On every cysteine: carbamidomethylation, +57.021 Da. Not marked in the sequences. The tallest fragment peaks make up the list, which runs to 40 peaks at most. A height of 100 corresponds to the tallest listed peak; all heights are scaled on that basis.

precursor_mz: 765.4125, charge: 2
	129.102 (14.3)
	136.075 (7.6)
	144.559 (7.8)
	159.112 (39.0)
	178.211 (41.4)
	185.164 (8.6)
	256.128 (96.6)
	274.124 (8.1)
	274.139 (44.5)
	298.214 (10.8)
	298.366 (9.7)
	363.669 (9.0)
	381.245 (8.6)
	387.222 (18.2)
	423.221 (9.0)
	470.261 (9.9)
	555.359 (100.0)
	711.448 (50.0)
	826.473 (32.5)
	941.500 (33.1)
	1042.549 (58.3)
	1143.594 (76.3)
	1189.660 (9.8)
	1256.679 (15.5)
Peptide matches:
1) SSVITTDDGVPLAVR 99%
Error: +0.5 ppm; Bond coverage: 7 of 14; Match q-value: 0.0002; Order not fixed by the main ion series: S1-V3, G9-V10, P11-R15
Fragment assignments: b(3)-H2O at 256.128, b(3) at 274.139, int. VPLA at 381.245, b(4) at 387.222, b(5)-H2O at 470.261, y(5) at 555.359, y(7) at 711.448, y(8) at 826.473, y(9) at 941.500, y(10) at 1042.549, y(11) at 1143.594, y(12) at 1256.679

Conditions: The sample was prepared from Mycolicibacterium smegmatis. FLAG pull-downs were used to find interaction partners of the essential transcription factor CarD and of ApeB in Mycobacterium smegmatis. Eluates from CarD-FLAG, ApeB-FLAG and untagged wild-type strains were analysed at exponential and stationary growth phase, one run each. Peptides were produced with trypsin as the protease. Data were collected with HCD fragmentation on Orbitrap Fusion Lumos.